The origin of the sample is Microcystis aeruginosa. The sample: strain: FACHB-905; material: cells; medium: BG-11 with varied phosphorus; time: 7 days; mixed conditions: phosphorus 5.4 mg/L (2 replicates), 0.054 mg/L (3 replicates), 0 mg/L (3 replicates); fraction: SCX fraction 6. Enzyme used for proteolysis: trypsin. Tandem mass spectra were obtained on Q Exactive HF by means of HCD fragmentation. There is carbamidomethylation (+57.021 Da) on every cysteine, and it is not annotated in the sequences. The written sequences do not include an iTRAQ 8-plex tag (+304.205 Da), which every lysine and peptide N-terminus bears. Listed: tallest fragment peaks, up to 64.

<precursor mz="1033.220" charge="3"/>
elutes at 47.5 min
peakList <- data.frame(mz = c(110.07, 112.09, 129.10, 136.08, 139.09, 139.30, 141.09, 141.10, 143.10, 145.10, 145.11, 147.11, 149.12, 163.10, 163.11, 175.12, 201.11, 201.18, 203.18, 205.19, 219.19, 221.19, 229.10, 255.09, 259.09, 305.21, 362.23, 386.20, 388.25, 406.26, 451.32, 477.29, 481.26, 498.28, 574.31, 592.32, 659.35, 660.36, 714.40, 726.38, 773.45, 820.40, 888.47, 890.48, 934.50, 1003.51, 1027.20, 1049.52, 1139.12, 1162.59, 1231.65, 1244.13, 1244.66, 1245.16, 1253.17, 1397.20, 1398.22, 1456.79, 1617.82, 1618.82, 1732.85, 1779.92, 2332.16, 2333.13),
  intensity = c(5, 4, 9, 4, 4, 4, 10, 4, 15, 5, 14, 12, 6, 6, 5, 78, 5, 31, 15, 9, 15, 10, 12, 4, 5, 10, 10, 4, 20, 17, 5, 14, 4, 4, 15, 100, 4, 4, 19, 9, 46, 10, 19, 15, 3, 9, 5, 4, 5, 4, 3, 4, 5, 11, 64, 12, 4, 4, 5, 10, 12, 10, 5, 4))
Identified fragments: 112.09 Imm-R-NH3, 175.12 y1, 201.11 int PM-CO, 229.10 int PM, 386.20 y3-NH3, 406.26 b1, 477.29 b2, 498.28 int PMLR, 574.31 b3-H2O, 592.32 b3, 659.35 b9++, 660.36 y6, 773.45 y7, 820.40 b5, 888.47 y8, 890.48 y16++, 1003.51 y9, 1027.20 p-NH3+++, 1139.12 y20++, 1162.59 b18++, 1244.13 y22-H2O++, 1244.66 y22-NH3++, 1245.16 y22-NH3++ isotope, 1253.17 y22++, 1456.79 y13, 1779.92 y16
Proposed peptides:
  TADPMPMLRPPELLNIDDIGTVIDR via the M+1 peak [0.90]
Explained intensity: 58%
Bonds covered: 11 of 24
Protein: Uncharacterized protein (MAE_47320, B0JUV6)
Protein positions: 21-45
Protein's organism: Microcystis aeruginosa
Neutral mass: 3096.638 Da (M+1 peak)
Residues whose order the peaks leave open: P4-M5, P6-R9, P10-E12, L13-I16, G20-D24